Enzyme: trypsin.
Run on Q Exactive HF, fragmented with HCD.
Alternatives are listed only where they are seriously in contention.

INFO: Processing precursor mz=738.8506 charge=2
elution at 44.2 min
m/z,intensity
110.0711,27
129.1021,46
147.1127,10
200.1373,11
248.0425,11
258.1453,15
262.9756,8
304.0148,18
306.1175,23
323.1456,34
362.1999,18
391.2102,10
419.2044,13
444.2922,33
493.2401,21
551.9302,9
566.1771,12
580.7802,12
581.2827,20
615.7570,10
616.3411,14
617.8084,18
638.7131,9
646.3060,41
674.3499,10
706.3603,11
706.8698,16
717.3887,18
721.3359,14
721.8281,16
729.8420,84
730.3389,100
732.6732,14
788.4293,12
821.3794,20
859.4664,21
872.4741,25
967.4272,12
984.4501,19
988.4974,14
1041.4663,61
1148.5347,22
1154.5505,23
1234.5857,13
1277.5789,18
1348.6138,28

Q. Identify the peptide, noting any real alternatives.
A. QGHLGYEQAMSQK, probability 99%

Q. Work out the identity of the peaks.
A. {"147.1127": "y1 +K", "362.1999": "y3 +SQ", "493.2401": "y4 +M", "821.3794": "y7 +EQA", "1041.4663": "y9 +GY", "1154.5505": "y10 +L", "646.3060": "y11^2 +H", "1348.6138": "y12 +G", "323.1456": "b3 +QGH", "984.4501": "b9", "129.1021": "y1-18", "258.1453": "y2-17", "306.1175": "b3-17", "419.2044": "b4-17", "967.4272": "b9-17", "729.8420": "prec-18^2", "730.3389": "prec-17^2", "110.0711": "immonium H"}

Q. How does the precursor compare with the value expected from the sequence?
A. We calculate m/z 738.8486, so the error is +2.7 ppm.

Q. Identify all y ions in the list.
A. y1, y3, y4, y7, y9, y10, y11 and y12.

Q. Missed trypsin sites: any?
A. No missed cleavages.